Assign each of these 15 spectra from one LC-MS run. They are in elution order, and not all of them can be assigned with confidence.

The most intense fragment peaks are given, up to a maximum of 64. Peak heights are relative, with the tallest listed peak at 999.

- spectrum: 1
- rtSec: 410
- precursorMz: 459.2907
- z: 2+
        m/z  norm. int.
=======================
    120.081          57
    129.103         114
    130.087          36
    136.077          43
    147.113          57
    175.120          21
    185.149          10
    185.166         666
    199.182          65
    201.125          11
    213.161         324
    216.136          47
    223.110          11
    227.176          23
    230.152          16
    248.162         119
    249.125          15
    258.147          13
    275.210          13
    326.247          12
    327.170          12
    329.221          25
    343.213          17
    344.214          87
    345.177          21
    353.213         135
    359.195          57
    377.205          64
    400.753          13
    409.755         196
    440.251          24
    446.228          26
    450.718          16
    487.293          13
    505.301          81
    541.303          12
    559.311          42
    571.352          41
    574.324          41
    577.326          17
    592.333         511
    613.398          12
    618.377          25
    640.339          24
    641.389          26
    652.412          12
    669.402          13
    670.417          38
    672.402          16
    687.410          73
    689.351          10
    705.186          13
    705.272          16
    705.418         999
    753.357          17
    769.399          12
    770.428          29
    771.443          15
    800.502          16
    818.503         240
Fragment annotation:
| m/z | ion |
|---|---|
| 147.113 | y1 +K |
| 248.162 | y2 +T |
| 377.205 | y3 +E |
| 505.301 | y4 +K |
| 592.333 | y5 +S |
| 705.418 | y6 +I |
| 353.213 | y6++ |
| 818.503 | y7 +L |
| 409.755 | y7++ |
| 213.161 | b2 +VL |
| 326.247 | b3 +I |
| 670.417 | b6 +SKE |
| 129.103 | y1-H2O |
| 130.087 | y1-NH3 |
| 230.152 | y2-H2O |
| 359.195 | y3-H2O |
| 487.293 | y4-H2O |
| 574.324 | y5-H2O |
| 687.410 | y6-H2O |
| 400.753 | y7-H2O++ |
| 652.412 | b6-H2O |
| 185.166 | a2 |
| 199.182 | int. LI-CO |
| 201.125 | int. IS |
| 216.136 | int. SK |
| 227.176 | int. LI |
| 258.147 | int. KE |
| 327.170 | int. SKE-H2O |
| 329.221 | int. ISK |
| 345.177 | int. SKE |
| 446.228 | int. SKET |
Candidate peptides:
1) VLISKETK (confidence 99%)

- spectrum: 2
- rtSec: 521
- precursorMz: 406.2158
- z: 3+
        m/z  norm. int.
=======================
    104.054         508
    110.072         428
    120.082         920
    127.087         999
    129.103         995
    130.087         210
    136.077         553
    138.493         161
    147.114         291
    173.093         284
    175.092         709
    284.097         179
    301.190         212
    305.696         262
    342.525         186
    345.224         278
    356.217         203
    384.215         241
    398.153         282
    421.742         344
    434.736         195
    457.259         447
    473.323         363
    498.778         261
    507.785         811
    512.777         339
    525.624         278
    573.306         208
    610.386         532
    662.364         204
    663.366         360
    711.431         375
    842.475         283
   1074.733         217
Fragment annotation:
| m/z | ion |
|---|---|
| 147.114 | y1 +K |
| 473.323 | y4 +GLR |
| 610.386 | y5 +H |
| 305.696 | y5++ |
| 711.431 | y6 +T |
| 356.217 | y6++ |
| 842.475 | y7 +M |
| 421.742 | y7++ |
| 457.259 | y8++ +A |
| 507.785 | y9++ +T |
| 573.306 | y10++ +M |
| 129.103 | y1-H2O |
| 130.087 | y1-NH3 |
| 498.778 | y9-H2O++ |
| 175.092 | a2 |
| 173.093 | int. TA |
| 104.054 | imm. M |
| 110.072 | imm. H |
Candidate peptides:
1) AMTAMTHGLRK (confidence 99%)

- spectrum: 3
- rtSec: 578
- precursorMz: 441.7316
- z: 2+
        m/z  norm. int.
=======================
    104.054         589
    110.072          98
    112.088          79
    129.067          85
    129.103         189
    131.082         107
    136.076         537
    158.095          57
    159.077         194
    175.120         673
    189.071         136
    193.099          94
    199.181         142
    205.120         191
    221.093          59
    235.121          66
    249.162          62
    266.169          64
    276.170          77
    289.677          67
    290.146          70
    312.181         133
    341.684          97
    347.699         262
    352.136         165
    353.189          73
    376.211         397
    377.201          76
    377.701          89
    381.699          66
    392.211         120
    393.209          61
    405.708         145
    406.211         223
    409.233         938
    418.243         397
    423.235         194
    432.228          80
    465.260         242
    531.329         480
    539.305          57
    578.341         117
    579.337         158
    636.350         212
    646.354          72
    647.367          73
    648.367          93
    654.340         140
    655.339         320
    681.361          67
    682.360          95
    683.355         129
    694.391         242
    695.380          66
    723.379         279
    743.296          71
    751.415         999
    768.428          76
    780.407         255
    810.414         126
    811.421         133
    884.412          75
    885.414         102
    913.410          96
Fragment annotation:
| m/z | ion |
|---|---|
| 175.120 | y1 +R |
| 290.146 | y2 +D |
| 418.243 | y3 +K |
| 531.329 | y4 +L |
| 266.169 | y4++ |
| 694.391 | y5 +Y |
| 347.699 | y5++ |
| 751.415 | y6 +G |
| 376.211 | y6++ |
| 189.071 | b2 +MG |
| 352.136 | b3 +Y |
| 158.095 | y1-NH3 |
| 193.099 | int. GY-CO |
| 221.093 | int. GY |
| 104.054 | imm. M |
| 112.088 | imm. R-NH3 |
| 136.076 | imm. Y |
Candidate peptides:
1) MGYLKDR (confidence 99%)

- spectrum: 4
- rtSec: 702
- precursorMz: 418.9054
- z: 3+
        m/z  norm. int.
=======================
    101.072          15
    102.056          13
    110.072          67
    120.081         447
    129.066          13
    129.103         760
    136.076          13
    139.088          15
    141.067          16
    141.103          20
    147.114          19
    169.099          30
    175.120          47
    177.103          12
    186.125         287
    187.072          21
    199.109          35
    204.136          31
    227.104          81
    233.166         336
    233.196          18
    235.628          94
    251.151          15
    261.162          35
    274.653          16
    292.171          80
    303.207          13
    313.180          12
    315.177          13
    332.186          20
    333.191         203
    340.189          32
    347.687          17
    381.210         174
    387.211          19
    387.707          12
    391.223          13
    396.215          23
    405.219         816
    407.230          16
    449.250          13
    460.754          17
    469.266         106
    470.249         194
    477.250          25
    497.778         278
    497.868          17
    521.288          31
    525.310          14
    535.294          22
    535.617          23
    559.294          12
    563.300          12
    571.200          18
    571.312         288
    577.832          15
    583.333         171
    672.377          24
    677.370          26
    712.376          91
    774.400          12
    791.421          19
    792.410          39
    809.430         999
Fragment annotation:
| m/z | ion |
|---|---|
| 175.120 | y1 +R |
| 333.191 | y3 +GT |
| 470.249 | y4 +H |
| 235.628 | y4++ |
| 583.333 | y5 +L |
| 292.171 | y5++ |
| 712.376 | y6 +E |
| 809.430 | y7 +P |
| 405.219 | y7++ |
| 469.266 | y8++ +K |
| 313.180 | y8+++ |
| 497.778 | y9++ +G |
| 332.186 | y9+++ |
| 571.312 | y10++ +F |
| 381.210 | y10+++ |
| 261.162 | b2 +LF |
| 672.377 | b6 |
| 315.177 | y3-H2O |
| 347.687 | y6-H2O++ |
| 791.421 | y7-H2O |
| 792.410 | y7-NH3 |
| 396.215 | y7-H2O++ |
| 460.754 | y8-NH3++ |
| 233.166 | a2 |
| 186.125 | int. GK |
| 199.109 | int. PE-CO |
| 227.104 | int. PE |
| 251.151 | int. LH |
| 340.189 | int. PEL |
| 477.250 | int. PELH |
| 102.056 | imm. E |
| 110.072 | imm. H |
| 120.081 | imm. F |
Candidate peptides:
1) LFGKPELHGTR (confidence 99%)

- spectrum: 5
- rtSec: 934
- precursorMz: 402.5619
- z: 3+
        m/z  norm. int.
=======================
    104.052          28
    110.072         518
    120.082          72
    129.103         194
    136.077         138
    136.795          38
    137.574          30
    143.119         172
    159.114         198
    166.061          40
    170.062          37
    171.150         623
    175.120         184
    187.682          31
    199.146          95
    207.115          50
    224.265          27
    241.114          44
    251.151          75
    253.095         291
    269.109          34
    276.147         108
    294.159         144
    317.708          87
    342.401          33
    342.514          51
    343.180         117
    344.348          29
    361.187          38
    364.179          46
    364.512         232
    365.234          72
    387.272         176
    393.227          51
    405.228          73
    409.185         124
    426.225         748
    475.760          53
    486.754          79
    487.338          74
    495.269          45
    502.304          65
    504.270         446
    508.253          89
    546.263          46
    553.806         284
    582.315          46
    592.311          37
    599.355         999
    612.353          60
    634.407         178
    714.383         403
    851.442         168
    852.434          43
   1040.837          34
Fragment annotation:
| m/z | ion |
|---|---|
| 175.120 | y1 +R |
| 387.272 | y3 +LV |
| 502.304 | y4 +D |
| 599.355 | y5 +P |
| 714.383 | y6 +D |
| 851.442 | y7 +H |
| 426.225 | y7++ |
| 475.760 | y8++ +V |
| 504.270 | y9++ +G |
| 553.806 | y10++ +V |
| 199.146 | b2 +VV |
| 495.269 | y9-H2O++ |
| 171.150 | a2 |
| 253.095 | int. HD |
| 294.159 | int. GVH |
| 393.227 | int. VGVH |
| 409.185 | int. GVHD |
| 110.072 | imm. H |
Candidate peptides:
1) VVGVHDPDLVR (confidence 99%)

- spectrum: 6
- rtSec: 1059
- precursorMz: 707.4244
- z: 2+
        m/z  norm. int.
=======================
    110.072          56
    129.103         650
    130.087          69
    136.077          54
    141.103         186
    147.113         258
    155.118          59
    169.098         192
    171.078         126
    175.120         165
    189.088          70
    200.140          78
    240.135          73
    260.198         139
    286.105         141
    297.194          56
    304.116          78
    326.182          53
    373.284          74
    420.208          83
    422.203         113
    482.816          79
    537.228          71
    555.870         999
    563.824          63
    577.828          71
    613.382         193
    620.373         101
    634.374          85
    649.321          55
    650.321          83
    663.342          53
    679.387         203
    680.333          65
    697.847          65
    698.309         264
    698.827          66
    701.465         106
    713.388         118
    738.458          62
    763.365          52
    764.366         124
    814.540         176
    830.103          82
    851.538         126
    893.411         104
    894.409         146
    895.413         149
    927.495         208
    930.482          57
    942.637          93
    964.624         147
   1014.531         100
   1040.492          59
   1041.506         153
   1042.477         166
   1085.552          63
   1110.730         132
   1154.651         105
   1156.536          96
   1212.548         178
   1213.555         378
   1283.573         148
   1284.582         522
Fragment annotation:
| m/z | ion |
|---|---|
| 147.113 | y1 +K |
| 260.198 | y2 +I |
| 373.284 | y3 +L |
| 701.465 | y6 +KAE |
| 814.540 | y7 +I |
| 942.637 | y8 +K |
| 1110.730 | y10 +PA |
| 555.870 | y10++ |
| 613.382 | y11++ +D |
| 189.088 | b2 +ST |
| 304.116 | b3 +D |
| 713.388 | b7 |
| 1154.651 | b11 |
| 577.828 | b11++ |
| 634.374 | b12++ +I |
| 129.103 | y1-H2O |
| 130.087 | y1-NH3 |
| 171.078 | b2-H2O |
| 286.105 | b3-H2O |
| 297.194 | int. PAK |
Candidate peptides:
1) STDPAKIKAELIK (confidence 99%)

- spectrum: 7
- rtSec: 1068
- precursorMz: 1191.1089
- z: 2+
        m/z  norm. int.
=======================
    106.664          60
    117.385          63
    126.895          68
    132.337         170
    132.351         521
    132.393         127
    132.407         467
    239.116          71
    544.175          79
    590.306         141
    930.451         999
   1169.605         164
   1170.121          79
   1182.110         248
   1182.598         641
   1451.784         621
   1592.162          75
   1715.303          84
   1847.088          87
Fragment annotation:
| m/z | ion |
|---|---|
| 1451.784 | y13 |
| 590.306 | b6 |
| 930.451 | b10 |
| 1182.110 | prec-H2O++ |
| 1182.598 | prec-NH3++ |
Candidate peptides:
1) AFGASRPAGDKPANTYVYVGPSR (confidence 60%)

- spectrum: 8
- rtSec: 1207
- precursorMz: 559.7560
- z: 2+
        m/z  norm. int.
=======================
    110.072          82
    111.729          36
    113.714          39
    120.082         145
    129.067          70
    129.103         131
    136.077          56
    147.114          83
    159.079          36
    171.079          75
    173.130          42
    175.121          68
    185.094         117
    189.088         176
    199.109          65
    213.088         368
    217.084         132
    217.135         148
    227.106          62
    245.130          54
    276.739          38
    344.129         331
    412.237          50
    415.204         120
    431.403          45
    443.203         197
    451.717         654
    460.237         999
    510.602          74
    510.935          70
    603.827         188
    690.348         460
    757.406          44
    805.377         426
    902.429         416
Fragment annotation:
| m/z | ion |
|---|---|
| 175.121 | y1 +R |
| 460.237 | y4 +PGM |
| 690.348 | y6 +MV |
| 805.377 | y7 +D |
| 902.429 | y8 +P |
| 451.717 | y8++ |
| 217.084 | b2 +TD |
| 189.088 | a2 |
| 185.094 | int. DP-CO |
| 213.088 | int. DP |
| 344.129 | int. PDM |
Candidate peptides:
1) TDPDMVPGMR (confidence 99%)

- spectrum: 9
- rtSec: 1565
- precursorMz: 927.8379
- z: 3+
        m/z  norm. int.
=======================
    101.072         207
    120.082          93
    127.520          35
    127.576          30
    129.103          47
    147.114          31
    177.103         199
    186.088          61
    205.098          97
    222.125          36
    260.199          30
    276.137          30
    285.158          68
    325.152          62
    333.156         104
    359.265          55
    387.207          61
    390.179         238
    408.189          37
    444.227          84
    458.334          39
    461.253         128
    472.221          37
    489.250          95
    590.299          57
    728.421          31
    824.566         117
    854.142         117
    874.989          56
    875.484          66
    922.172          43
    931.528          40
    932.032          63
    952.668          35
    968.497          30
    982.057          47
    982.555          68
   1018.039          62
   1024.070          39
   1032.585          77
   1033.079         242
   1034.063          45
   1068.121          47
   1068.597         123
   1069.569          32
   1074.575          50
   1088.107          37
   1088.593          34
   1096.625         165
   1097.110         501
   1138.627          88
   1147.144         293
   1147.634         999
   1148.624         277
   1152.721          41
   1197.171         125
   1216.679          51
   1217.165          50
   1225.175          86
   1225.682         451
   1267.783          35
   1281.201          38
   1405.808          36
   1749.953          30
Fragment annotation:
| m/z | ion |
|---|---|
| 147.114 | y1 +K |
| 260.199 | y2 +I |
| 359.265 | y3 +V |
| 458.334 | y4 +V |
| 824.566 | y8 |
| 952.668 | y9 +K |
| 1267.783 | y12 +DAE |
| 874.989 | y16++ |
| 931.528 | y17++ +I |
| 982.057 | y18++ +T |
| 1032.585 | y19++ +T |
| 1096.625 | y21++ +GA |
| 1147.144 | y22++ +T |
| 1225.175 | y24++ +GV |
| 205.098 | b2 +GF |
| 333.156 | b3 +Q |
| 390.179 | b4 +G |
| 489.250 | b5 +V |
| 590.299 | b6 +T |
| 129.103 | y1-H2O |
| 1024.070 | y19-NH3++ |
| 1088.107 | y21-NH3++ |
| 1138.627 | y22-NH3++ |
| 1216.679 | y24-NH3++ |
| 472.221 | b5-NH3 |
| 177.103 | a2 |
| 461.253 | a5 |
| 922.172 | prec-NH3+++ |
| 285.158 | int. QGV |
| 101.072 | imm. Q |
| 120.082 | imm. F |
| 875.484 | y16++ iso1 |
| 932.032 | y17++ iso1 |
| 982.555 | y18++ iso1 |
Candidate peptides:
1) GFQGVTGATTINETHDAEKPVGLVVIK (confidence 99%)

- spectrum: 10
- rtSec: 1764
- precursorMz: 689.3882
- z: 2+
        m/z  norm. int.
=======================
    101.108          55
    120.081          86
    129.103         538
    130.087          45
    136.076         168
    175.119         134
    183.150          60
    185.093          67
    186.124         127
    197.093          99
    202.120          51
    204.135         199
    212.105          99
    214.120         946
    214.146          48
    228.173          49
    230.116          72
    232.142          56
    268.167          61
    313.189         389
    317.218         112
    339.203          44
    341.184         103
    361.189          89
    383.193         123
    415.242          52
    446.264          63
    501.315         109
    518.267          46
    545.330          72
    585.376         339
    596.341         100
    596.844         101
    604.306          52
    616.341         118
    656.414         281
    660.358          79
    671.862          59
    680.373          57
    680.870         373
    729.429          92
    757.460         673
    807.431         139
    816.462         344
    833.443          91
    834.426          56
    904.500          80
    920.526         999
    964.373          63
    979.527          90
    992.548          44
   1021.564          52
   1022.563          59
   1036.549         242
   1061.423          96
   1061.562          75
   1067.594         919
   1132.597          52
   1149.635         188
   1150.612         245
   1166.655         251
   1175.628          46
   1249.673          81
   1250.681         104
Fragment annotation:
| m/z | ion |
|---|---|
| 204.135 | y2 +GK |
| 317.218 | y3 +I |
| 446.264 | y4 +E |
| 545.330 | y5 +V |
| 660.358 | y6 +D |
| 807.431 | y7 +F |
| 920.526 | y8 +I |
| 1021.564 | y9 +T |
| 1150.612 | y10 +E |
| 1249.673 | y11 +V |
| 228.173 | b2 +KV |
| 833.443 | b7 |
| 1061.562 | b9 +VE |
| 616.341 | b11++ +IG |
| 129.103 | y1-H2O |
| 130.087 | y1-NH3 |
| 186.124 | y2-H2O |
| 1132.597 | y10-H2O |
| 339.203 | b3-H2O |
| 101.108 | a1 |
| 680.373 | prec-H2O++ |
| 680.870 | prec-NH3++ |
| 120.081 | imm. F |
| 1022.563 | y9 iso1 |
| 1250.681 | y11 iso1 |
Candidate peptides:
1) KVETIFDVEIGK (confidence 99%)

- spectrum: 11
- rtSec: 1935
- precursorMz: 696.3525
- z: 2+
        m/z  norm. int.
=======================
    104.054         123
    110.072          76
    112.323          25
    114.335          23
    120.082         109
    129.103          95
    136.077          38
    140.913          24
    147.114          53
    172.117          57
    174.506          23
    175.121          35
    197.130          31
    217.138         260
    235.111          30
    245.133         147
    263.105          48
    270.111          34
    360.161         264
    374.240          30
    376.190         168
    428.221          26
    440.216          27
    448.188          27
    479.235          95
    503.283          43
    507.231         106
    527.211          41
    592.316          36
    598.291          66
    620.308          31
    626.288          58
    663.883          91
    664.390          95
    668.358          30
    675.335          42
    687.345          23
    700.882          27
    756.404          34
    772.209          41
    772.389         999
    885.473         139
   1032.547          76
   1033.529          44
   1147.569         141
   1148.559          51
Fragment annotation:
| m/z | ion |
|---|---|
| 147.114 | y1 +K |
| 374.240 | y4 +AGV |
| 503.283 | y5 +E |
| 675.335 | y7 +GD |
| 772.389 | y8 +P |
| 885.473 | y9 +L |
| 1032.547 | y10 +F |
| 1147.569 | y11 +D |
| 245.133 | b2 +ML |
| 360.161 | b3 +D |
| 507.231 | b4 +F |
| 129.103 | y1-H2O |
| 217.138 | a2 |
| 479.235 | a4 |
| 687.345 | prec-H2O++ |
| 235.111 | int. DF-CO |
| 263.105 | int. DF |
| 270.111 | int. PGD |
| 376.190 | int. LDF |
| 527.211 | int. PGDEAG |
| 104.054 | imm. M |
| 120.082 | imm. F |
Candidate peptides:
1) MLDFLPGDEAGVK (confidence 99%)

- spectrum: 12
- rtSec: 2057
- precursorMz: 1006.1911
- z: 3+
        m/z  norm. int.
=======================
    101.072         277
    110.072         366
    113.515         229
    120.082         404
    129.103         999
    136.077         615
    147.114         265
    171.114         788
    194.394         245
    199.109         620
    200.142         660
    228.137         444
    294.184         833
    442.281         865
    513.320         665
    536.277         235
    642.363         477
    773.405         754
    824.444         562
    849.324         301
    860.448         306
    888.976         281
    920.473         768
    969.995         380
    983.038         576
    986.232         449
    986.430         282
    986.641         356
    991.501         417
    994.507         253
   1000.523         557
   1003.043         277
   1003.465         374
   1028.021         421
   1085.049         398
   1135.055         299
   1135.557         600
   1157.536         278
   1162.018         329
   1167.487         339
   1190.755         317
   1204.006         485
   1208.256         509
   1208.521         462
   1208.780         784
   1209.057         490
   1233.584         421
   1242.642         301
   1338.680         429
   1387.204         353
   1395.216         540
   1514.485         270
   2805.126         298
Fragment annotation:
| m/z | ion |
|---|---|
| 442.281 | y4 |
| 513.320 | y5 +A |
| 642.363 | y6 +E |
| 773.405 | y7 +M |
| 920.473 | y8 +F |
| 991.501 | y9 +A |
| 1338.680 | y24++ |
| 1395.216 | y25++ +L |
| 228.137 | b2 +QV |
| 1135.557 | y20-H2O++ |
| 1242.642 | y22-H2O++ |
| 101.072 | a1 |
| 200.142 | a2 |
| 1000.523 | prec-NH3+++ |
| 120.082 | imm. F |
Candidate peptides:
1) QVLSSITRPMILSNDQNQAFMEAPLGR (confidence 90%)

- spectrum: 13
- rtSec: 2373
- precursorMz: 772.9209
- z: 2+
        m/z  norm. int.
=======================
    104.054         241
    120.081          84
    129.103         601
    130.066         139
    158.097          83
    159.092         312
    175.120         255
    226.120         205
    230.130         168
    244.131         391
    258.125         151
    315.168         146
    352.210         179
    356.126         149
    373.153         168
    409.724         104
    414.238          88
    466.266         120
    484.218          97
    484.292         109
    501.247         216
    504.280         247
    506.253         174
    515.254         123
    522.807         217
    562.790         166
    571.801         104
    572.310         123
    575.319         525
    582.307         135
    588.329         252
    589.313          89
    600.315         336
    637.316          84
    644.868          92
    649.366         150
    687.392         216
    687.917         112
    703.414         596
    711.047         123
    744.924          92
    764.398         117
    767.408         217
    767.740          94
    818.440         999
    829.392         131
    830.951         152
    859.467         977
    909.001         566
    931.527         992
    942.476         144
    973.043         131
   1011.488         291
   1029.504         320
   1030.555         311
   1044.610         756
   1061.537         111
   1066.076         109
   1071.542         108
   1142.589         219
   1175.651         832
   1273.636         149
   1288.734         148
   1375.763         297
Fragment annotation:
| m/z | ion |
|---|---|
| 175.120 | y1 +R |
| 589.313 | y4 +DLW |
| 1061.537 | y8 |
| 484.292 | b4 |
| 764.398 | prec-NH3++ |
| 120.081 | imm. F |
| 159.092 | imm. W |
Candidate peptides:
1) RVLDLPFDDLWR (confidence 90%)
Further peaks fit a co-eluting peptide: WADKVGGDISIMLLDKASLER [z=3] - b2 258.125, b3 373.153, b4 501.247, y4 504.280, y5 575.319, b5 600.315, y6 703.414, y7 818.440, b8 829.392, y8 931.527, b9 942.476, b10 1029.504, y9 1044.610, b11 1142.589, y10 1175.651, b12 1273.636, y11 1288.734, y12 1375.763

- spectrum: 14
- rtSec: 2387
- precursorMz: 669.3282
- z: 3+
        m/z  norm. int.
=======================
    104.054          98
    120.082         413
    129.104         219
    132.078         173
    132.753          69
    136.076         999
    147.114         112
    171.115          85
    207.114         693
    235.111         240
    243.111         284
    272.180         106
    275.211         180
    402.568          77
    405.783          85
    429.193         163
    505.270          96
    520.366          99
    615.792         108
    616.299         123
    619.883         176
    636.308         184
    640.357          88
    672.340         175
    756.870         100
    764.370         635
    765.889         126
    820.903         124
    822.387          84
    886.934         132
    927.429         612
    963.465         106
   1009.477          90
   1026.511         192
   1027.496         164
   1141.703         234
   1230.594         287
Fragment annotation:
| m/z | ion |
|---|---|
| 147.114 | y1 +K |
| 275.211 | y2 +K |
| 505.270 | y4 +DD |
| 636.308 | y5 +M |
| 764.370 | y7 +GA |
| 927.429 | y8 +Y |
| 1026.511 | y9 +V |
| 1230.594 | y11 +GF |
| 615.792 | y11++ |
| 672.340 | y12++ +L |
| 235.111 | b2 +AY |
| 129.104 | y1-H2O |
| 1009.477 | y9-NH3 |
| 756.870 | y13-NH3++ |
| 820.903 | y14-NH3++ |
| 963.465 | b8-NH3 |
| 207.114 | a2 |
| 171.115 | int. LG |
| 243.111 | int. NQ |
| 429.193 | int. NQW |
| 104.054 | imm. M |
| 120.082 | imm. F |
| 136.076 | imm. Y |
| 616.299 | y11++ iso1 |
Candidate peptides:
1) AYNQWLGFVYGAMDDKK (confidence 99%)

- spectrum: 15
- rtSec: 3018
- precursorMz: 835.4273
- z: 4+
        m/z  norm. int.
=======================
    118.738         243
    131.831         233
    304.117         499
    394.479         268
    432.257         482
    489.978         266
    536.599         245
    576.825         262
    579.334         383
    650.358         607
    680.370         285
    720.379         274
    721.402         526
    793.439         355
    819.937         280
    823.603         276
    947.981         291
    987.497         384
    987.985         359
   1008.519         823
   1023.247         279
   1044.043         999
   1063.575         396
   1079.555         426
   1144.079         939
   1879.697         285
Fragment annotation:
| m/z | ion |
|---|---|
| 432.257 | y4 |
| 579.334 | y5 +F |
| 650.358 | y6 +A |
| 721.402 | y7 +A |
| 987.497 | b20++ |
| 1044.043 | b21++ +L |
| 1079.555 | b22++ +A |
| 1144.079 | b23++ +E |
Candidate peptides:
1) AAYHPEAITVVAAGALDHDALAEMAEAAFGSLR (confidence 90%)

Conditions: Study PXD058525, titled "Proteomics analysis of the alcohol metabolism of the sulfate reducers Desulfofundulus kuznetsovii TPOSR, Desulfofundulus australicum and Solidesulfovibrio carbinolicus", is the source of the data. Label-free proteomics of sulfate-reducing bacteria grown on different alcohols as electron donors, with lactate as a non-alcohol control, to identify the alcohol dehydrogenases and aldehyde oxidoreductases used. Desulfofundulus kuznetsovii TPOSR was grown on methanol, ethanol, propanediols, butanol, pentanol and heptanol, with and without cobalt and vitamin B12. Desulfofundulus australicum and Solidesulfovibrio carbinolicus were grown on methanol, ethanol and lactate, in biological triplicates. Conditions of this sample: material: cells; genotype: wild type; treatment: electron donor: ethanol; dose: 20 mM; medium: sulfate basal medium with cobalt and vitamin B12; time: mid-exponential phase. The digestion used trypsin. How were the spectra acquired? On Orbitrap Exploris 480, using HCD.